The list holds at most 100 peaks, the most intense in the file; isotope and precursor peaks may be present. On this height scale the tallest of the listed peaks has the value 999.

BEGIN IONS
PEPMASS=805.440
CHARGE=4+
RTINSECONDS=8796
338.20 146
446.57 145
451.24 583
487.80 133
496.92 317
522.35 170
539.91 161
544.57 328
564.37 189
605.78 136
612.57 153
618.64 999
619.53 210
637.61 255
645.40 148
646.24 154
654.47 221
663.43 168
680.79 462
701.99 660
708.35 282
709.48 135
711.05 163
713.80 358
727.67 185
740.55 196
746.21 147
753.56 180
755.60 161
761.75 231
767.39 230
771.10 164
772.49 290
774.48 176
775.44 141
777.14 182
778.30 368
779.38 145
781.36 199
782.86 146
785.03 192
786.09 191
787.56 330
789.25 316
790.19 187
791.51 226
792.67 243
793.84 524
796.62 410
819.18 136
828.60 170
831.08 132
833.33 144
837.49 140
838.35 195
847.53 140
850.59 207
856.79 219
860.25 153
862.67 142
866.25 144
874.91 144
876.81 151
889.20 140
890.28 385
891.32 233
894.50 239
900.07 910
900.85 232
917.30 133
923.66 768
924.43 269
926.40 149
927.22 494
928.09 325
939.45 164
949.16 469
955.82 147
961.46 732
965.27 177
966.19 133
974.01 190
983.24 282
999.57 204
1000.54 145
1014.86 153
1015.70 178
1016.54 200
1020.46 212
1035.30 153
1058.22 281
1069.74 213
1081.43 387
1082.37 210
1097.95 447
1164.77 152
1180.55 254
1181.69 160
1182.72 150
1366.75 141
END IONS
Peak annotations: [(338.20, "y2"), (451.24, "y3"), (522.35, "y4"), (708.35, "y6"), (837.49, "y7"), (1081.43, "y9"), (1180.55, "y10"), (1366.75, "y12"), (900.07, "y13 2+"), (1164.77, "y18 2+"), (778.30, "b4"), (927.22, "b11 2+"), (955.82, "b12 2+"), (1069.74, "b14 2+"), (709.48, "y6 M+1"), (779.38, "b4 M+1"), (1082.37, "y9 M+1"), (1181.69, "y10 M+1")]
Leading candidate: (tmtpro)-VLFNITLDSIK(tmtpro)GEVDEEDAALYR
Assignment confidence: very high, 99%
Other contenders: nothing close
Modified residues: a TMTpro tag on the N-terminus and a TMTpro tag on K11
Explained intensity: 20%
Bonds covered: 12 of 22
From protein: Chaperone Ric-8A (RIC8A, Q9NPQ8)
Measured neutral mass: 3217.731 Da
Order not fixed by the main ion series: V1-N4, T6-I10, D15-E16, D18-A19, Y22-R23

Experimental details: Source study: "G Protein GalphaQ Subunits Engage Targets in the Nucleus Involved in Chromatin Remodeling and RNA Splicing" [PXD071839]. The biological source of the sample is Homo sapiens. Recorded for this sample: strain: HEK293A; material: cells; extract: streptavidin pulldown of biotinylated proteins; multiplexed conditions: Galphaq(Q209L)-TurboID, Galphaq(wild type)-TurboID, TurboID-CaaX control. Proteolysis was carried out with trypsin. Peptides were fragmented with CID and the spectra were recorded on Orbitrap Fusion. Fragment tolerance: 0.5 m/z.